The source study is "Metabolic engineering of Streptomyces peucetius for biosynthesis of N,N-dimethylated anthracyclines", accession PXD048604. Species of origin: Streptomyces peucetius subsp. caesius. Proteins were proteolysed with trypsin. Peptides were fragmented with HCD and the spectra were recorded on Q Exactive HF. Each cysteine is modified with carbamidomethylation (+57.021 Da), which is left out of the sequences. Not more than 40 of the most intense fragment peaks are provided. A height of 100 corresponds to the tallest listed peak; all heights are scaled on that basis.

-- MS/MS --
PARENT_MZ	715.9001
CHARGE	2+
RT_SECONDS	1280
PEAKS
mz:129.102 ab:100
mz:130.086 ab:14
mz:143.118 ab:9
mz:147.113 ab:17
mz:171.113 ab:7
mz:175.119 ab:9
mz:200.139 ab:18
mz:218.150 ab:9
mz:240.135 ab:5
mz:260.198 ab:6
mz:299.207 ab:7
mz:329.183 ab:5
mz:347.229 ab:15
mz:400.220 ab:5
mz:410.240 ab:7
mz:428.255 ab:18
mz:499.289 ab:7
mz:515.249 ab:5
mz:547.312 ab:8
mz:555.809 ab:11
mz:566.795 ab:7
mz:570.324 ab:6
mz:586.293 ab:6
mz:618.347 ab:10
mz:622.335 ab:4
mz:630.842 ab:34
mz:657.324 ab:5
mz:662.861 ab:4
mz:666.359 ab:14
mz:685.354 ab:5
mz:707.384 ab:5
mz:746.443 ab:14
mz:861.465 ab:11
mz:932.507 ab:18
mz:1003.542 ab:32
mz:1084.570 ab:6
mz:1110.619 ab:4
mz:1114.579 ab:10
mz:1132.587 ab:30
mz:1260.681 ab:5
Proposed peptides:
- VAKEAADKAAESLK: almost certain
Modifications: none
Mass error: +5.6 ppm
Intensity explained: 89%
Cleavages seen: 12 of 13
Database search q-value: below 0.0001
Protein's organism: Streptomyces peucetius
Measured neutral mass: 1429.786 Da
Stretches of unproven order: A10-E11
Annotated peaks:
y1-H2O	129.102
y1-NH3	130.086
a2	143.118
y1	147.113
b2	171.113
internal-AK	200.139
y2	260.198
b3	299.207
internal-AKE	329.183
y3	347.229
internal-AKEA	400.220
b4-H2O	410.240
b4	428.255
b5	499.289
y5	547.312
y11²⁺	566.795
b6	570.324
y6	618.347
y12-NH3²⁺	622.335
y12²⁺	630.842
y13²⁺	666.359
b7	685.354
precursor-NH3²⁺	707.384
y7	746.443
y8	861.465
y9	932.507
y10	1003.542
b11	1084.570
y11-H2O	1114.579
y11	1132.587
y12	1260.681